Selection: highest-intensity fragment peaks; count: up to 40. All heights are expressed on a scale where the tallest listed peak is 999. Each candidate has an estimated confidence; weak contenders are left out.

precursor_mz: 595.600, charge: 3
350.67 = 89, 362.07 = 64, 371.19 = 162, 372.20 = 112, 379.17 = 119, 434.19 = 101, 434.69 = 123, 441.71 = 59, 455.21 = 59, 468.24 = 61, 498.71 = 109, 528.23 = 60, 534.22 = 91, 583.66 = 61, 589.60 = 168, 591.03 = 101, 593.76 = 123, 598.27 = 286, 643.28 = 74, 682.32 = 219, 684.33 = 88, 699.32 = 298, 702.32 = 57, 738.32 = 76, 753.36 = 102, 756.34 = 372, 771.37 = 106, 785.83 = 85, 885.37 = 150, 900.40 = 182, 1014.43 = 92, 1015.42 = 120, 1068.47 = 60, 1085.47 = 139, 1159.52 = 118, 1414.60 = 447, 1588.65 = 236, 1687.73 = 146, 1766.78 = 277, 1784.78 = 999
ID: PVSSPMTAEEGTAFHHS
Match confidence: 99%
Calculated monoisotopic mass: 1783.7835 Da | Matched intensity: 75% | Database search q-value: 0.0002 | Protein's organism: Akkermansia muciniphila | Neutral mass: 1783.778 Da | Specificity: one end was not made by the enzyme | Order not shown by the fragments: A13-S17
Explained peaks: y5 (598.27), y6 (699.32), y7 (756.34), y8 (885.37), y9 (1014.43), y10 (1085.47), y11++ (593.76), y13 (1414.60), y15 (1588.65), y16 (1687.73), b4 (371.19), b5 (468.24), b8 (771.37), b9 (900.40), y7-H2O (738.32), y8-H2O++ (434.19), y9-H2O++ (498.71), y10-H2O++ (534.22), y15-H2O++ (785.83), b7-H2O (682.32), b8-H2O (753.36), b11-H2O (1068.47), precursor-H2O+++ (589.60), precursor (1784.78)

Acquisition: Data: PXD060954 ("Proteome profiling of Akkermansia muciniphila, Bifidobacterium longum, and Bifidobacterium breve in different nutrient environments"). The origin of the sample is Akkermansia muciniphila ATCC BAA-835. Sample conditions: strain: ATCC BAA-835; treatment: monoculture; medium: BHI base medium; material: cell pellet; time: 24 h. The digestion used trypsin. The peptides were measured on timsTOF Pro.